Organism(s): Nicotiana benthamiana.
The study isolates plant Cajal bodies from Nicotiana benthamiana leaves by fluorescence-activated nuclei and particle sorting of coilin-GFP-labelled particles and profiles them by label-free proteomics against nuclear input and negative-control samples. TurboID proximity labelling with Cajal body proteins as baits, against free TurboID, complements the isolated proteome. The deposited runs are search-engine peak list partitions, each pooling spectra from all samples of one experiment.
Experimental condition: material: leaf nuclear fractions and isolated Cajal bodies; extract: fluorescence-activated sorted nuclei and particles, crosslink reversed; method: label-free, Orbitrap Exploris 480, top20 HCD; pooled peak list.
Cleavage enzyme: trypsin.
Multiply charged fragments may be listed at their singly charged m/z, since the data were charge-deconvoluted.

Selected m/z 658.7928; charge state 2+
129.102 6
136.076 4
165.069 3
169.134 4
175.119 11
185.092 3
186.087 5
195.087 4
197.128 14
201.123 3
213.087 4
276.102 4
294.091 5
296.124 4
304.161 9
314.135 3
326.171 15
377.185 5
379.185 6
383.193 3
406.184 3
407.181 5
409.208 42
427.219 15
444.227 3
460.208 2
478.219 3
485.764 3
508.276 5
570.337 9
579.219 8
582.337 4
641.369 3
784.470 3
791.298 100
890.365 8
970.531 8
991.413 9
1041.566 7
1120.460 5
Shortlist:
#1 (+26.02)-IGETVPDC(+57.02)DER	0.90
Monoisotopic mass: 1315.5714 Da
Mass error: -0.3 ppm
Share of listed intensity explained: 71%
Bonds covered: 7 of 10
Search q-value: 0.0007
Neutral mass: 1315.571 Da
Order taken from the database: I1-G2, P6-D7, C8-D9
Fragment matches:
  169.134 a2
  175.119 y1
  185.092 int(PD-CO)
  197.128 b2
  201.123 int(TV)
  213.087 int(PD)
  304.161 y2
  326.171 b3
  409.208 b4-H2O
  427.219 b4
  508.276 b5-H2O
  579.219 y4
  791.298 y6
  890.365 y7
  991.413 y8
  1120.460 y9